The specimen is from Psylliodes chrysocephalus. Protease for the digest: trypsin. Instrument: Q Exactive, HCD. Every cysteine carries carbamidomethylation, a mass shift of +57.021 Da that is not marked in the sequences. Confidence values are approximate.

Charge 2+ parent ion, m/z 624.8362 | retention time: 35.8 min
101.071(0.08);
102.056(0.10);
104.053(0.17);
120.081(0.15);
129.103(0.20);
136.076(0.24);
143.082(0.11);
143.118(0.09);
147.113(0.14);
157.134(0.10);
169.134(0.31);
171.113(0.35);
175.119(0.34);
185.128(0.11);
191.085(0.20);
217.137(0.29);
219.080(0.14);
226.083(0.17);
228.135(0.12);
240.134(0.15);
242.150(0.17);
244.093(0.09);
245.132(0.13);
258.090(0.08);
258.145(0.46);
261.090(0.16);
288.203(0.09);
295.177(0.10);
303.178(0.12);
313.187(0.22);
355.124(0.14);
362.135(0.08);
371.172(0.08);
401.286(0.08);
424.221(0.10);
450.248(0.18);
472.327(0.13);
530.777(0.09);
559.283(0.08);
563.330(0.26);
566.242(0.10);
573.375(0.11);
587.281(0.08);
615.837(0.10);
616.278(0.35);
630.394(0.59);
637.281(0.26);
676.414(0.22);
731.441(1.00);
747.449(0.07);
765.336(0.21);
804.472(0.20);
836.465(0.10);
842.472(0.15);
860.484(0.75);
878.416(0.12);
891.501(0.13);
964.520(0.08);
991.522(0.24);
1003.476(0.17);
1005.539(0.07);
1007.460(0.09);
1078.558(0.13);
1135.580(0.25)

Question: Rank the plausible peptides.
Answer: LGSMETGTALIR
Estimated confidence: very high

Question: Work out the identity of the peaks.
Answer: immonium E 102.056, immonium M 104.053, a2+ 143.118, internal AL-CO 157.134, b2+ 171.113, y1+ 175.119, internal AL 185.128, internal SM-CO 191.085, internal SM 219.080, b3-H2O+ 240.134, b3+ 258.145, internal ME 261.090, y2+ 288.203, internal MET 362.135, b4-H2O+ 371.172, y3+ 401.286, y4+ 472.327, y10-H2O++ 530.777, y11-H2O++ 559.283, y5+ 573.375, y6+ 630.394, y7+ 731.441, y8-H2O+ 842.472, y8+ 860.484, y9+ 991.522, y10+ 1078.558, y11+ 1135.580
Probable co-eluting peptide: QNELQAMMER (2+), giving y4+ 566.242, y5+ 637.281, y6+ 765.336, y8+ 1007.460